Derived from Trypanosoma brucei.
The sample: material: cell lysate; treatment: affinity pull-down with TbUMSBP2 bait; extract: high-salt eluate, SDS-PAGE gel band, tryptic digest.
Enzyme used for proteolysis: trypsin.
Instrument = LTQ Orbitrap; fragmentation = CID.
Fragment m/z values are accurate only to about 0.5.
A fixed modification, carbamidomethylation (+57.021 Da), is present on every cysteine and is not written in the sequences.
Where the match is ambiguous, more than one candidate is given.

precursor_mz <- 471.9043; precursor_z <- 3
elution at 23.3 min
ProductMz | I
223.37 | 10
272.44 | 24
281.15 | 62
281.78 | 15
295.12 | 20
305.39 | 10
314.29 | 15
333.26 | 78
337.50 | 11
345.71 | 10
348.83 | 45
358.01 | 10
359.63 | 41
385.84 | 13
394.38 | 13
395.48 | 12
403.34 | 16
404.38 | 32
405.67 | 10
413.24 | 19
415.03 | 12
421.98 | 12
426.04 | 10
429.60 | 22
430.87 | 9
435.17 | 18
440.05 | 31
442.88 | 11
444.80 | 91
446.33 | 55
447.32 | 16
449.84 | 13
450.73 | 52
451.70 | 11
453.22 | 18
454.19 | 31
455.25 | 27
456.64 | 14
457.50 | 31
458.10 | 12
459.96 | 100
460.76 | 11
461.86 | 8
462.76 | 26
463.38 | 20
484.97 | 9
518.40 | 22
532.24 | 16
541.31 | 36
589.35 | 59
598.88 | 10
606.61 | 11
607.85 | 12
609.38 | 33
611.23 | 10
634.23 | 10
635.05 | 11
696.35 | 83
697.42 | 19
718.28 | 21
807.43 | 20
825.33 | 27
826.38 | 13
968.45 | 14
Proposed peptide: M[+15.9949]KEIAESYLGEK
Reliability: 0.99
Precursor mass error: +3.8 ppm | Explained intensity: 37% | Bonds covered: 6 of 11 | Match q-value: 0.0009 | Organism: Trypanosoma brucei | Observed mass: 1412.691 Da | Order taken from the database: M1-I4, G10-K12
Interpreted peaks: [(305.39, "y(5)^2+"), (333.26, "y(3)"), (348.83, "y(6)^2+"), (359.63, "b(6)^2+"), (394.38, "b(7)-H2O^2+"), (403.34, "b(7)^2+"), (413.24, "y(7)^2+"), (446.33, "y(4)"), (447.32, "y(4) 13C"), (484.97, "b(8)^2+"), (518.40, "b(4)"), (541.31, "b(9)^2+"), (589.35, "b(5)"), (609.38, "y(5)"), (634.23, "b(11)^2+ or y(11)^2+"), (696.35, "y(6)"), (697.42, "y(6) 13C"), (968.45, "b(8)")]